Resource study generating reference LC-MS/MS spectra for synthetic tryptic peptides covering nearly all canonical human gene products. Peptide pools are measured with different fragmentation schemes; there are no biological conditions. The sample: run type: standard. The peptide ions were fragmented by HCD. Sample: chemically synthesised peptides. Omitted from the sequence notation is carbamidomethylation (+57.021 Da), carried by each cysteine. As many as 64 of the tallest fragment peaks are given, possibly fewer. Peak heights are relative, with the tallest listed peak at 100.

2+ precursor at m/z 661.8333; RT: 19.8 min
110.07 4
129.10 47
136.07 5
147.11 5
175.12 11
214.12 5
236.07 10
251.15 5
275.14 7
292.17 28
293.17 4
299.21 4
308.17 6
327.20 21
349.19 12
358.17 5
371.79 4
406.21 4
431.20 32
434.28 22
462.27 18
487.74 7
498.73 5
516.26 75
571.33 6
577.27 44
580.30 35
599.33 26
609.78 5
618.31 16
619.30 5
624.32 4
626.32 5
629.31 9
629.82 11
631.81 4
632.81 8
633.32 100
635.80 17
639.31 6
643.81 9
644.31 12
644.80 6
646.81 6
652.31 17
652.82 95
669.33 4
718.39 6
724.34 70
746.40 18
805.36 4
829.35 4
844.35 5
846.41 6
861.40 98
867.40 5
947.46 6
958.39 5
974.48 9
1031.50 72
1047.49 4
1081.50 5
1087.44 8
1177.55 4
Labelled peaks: 110.07 (H immonium), 136.07 (Y immonium), 175.12 (y1), 251.15 (internal IH), 275.14 (b2-NH3), 292.17 (b2), 299.21 (internal KGI), 308.17 (internal GIH), 349.19 (b3), 406.21 (y4), 431.20 (y8²⁺), 434.28 (a4), 462.27 (b4), 487.74 (y9²⁺), 516.26 (y10²⁺), 577.27 (y6), 580.30 (y11²⁺), 599.33 (b5), 724.34 (y7), 746.40 (b6), 861.40 (y8), 974.48 (y9), 1031.50 (y10)
Peptide matches:
1. YKGIHFGNSSGR, 0.99
Mods: none; Molecular formula: C58H87N19O17; Calculated mass: 1321.6527 Da; Intensity explained: 54%